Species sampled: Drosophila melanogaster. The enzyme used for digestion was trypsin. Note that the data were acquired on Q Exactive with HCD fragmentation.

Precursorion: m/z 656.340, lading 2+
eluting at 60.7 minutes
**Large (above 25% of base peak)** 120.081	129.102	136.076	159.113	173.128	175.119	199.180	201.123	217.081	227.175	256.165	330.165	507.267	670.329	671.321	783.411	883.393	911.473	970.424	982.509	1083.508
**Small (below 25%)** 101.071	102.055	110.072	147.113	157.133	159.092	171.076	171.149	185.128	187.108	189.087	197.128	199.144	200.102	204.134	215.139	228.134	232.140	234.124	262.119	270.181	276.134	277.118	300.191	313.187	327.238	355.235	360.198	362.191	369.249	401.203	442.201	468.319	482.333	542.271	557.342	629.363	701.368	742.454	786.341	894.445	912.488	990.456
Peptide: TDIAQLYFQGR
Est. probability: 99%
Next best: nothing close
Mods: none | Calculated monoisotopic mass: 1310.6619 Da | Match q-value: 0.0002 | Source protein: RNA cytidine acetyltransferase (l(1)G0020, Q9W3C1) | Organism: Drosophila melanogaster | Neutral mass: 1310.665 Da | Cleavage: one end was not made by the enzyme | Stretches of unproven order: T1-D2
Interpreted peaks:
101.071,imm(Q)
120.081,imm(F)
136.076,imm(Y)
175.119,y1
189.087,a2
217.081,b2
232.140,y2
313.187,internal-IAQ
330.165,b3
360.198,y3
401.203,b4
507.267,y4
670.329,y5
783.411,y6
894.445,y7-NH3
911.473,y7
982.509,y8